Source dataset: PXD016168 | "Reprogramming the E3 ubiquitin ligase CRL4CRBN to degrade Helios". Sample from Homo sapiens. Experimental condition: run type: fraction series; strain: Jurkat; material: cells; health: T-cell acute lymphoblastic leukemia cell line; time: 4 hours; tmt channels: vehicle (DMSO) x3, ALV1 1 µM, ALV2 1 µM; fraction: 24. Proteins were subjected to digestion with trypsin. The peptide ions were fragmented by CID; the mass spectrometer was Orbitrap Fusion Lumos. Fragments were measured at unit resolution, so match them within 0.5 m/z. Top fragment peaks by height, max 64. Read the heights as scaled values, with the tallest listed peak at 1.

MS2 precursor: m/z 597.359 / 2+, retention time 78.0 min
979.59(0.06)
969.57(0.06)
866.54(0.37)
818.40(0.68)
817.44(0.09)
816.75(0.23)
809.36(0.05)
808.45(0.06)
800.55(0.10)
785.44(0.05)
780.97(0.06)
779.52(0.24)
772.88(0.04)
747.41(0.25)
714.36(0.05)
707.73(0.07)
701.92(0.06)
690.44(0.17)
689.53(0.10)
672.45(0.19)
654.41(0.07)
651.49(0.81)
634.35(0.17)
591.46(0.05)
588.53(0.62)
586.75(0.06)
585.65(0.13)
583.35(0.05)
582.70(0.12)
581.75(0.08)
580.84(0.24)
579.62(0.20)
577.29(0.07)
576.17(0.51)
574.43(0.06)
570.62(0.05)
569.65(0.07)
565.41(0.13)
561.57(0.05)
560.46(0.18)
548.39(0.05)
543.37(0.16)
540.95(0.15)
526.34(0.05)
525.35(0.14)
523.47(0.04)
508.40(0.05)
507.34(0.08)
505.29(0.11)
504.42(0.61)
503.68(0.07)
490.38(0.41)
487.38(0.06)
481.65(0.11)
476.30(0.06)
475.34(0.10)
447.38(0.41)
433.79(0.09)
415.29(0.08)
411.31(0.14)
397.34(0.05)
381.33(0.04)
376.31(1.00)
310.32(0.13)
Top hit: LTLSQFQK(+229.16) (99%)
Mods: a TMT 6/10/11-plex tag on K8
Formula: C52[13C]4H93N12[15N]O15
Monoisotopic mass: 1192.7019 Da
Explained intensity: 59%
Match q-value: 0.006
Protein match: Nuclear pore complex protein Nup93 (NUP93, Q8N1F7)
Residues: 435-442
Organism: Homo sapiens
Observed mass: 1192.703 Da
Order not shown by the fragments: none
Assignments: {"b3-H2O": 310.32, "y1": 376.31, "b4-H2O": 397.34, "b4": 415.29, "y5++": 433.79, "y2-NH3": 487.38, "y6++": 490.38, "y2": 504.42, "y2 M+1": 505.29, "b5-H2O": 525.35, "y7++": 540.95, "b5": 543.37, "parent-H2O++": 588.53, "y3-NH3": 634.35, "y3": 651.49, "b6-H2O": 672.45, "b6": 690.44, "y4": 779.52, "b7-H2O": 800.55, "b7": 818.40, "y5": 866.54, "y6": 979.59}